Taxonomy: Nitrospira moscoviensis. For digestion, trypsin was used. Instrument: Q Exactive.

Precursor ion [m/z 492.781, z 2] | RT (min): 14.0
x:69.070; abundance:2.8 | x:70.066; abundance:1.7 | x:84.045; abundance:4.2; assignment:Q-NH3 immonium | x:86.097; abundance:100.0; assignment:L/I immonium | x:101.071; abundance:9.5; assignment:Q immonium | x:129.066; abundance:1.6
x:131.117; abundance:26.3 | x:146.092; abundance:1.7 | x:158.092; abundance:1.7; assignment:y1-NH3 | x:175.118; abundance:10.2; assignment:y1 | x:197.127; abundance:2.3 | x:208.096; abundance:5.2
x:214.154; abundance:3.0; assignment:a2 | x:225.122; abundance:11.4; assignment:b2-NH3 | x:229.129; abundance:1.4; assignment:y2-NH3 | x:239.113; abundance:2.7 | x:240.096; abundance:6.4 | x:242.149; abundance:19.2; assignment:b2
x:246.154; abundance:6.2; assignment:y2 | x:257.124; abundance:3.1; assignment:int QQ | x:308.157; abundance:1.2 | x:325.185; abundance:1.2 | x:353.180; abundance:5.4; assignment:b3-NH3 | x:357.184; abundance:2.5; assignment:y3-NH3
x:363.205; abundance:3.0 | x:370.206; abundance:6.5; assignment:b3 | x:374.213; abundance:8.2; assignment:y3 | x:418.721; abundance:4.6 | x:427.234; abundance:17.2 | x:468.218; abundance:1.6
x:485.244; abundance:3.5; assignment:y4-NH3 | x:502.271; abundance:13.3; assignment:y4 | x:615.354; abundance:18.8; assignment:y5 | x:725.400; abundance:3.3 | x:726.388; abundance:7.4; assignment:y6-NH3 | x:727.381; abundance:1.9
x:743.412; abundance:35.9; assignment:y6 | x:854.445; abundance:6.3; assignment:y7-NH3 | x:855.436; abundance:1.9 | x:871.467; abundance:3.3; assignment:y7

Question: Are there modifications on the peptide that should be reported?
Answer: None.

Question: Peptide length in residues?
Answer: Residue count: 8.

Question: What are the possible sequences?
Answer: {"IQQLQQAR": "high, 99%"}

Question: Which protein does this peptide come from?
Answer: Peptidyl-prolyl cis-trans isomerase (fkpA, A0A0K2GB55), residues 82 to 89.